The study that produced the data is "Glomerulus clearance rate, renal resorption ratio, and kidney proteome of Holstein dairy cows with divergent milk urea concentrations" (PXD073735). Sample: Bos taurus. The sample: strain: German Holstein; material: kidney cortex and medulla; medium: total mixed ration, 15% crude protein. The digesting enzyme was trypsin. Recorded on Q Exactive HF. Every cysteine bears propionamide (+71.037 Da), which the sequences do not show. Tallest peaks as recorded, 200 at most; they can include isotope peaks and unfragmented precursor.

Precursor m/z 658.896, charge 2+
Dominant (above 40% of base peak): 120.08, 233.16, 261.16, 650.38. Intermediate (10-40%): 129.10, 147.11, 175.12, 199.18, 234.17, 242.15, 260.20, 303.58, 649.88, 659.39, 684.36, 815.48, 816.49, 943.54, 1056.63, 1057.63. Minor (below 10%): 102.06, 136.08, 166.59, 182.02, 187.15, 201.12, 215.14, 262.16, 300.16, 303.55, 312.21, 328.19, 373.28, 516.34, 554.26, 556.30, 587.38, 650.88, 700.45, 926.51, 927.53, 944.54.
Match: FLLQDIAE(+14.02)LIK
Estimated confidence: 90%
Alternatives: n/a
Formula: C63H105N13O17 | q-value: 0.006 | Source protein: NAD-dependent protein deacetylase (SIRT3, G5E521) | Observed mass: 1315.777 Da | Residues whose order the peaks leave open: F1-L2
Matched peaks: 120.08 [imm F]; 129.10 [y(1)-H2O]; 147.11 [y(1)]; 233.16 [a(2)]; 234.17 [a(2) iso1]; 242.15 [LQ internal]; 260.20 [y(2)]; 261.16 [b(2)]; 262.16 [b(2) iso1]; 300.16 [DIA internal]; 328.19 [IAE(+14.02) internal]; 373.28 [y(3)]; 516.34 [y(4)]; 587.38 [y(5)]; 649.88 [prec-H2O++]; 650.38 [prec-NH3++]; 650.88 [prec-NH3++ iso1]; 700.45 [y(6)]; 815.48 [y(7)]; 816.49 [y(7) iso1]; 926.51 [b(8)-H2O]; 943.54 [y(8)]; 944.54 [y(8) iso1]; 1056.63 [y(9)]; 1057.63 [y(9) iso1]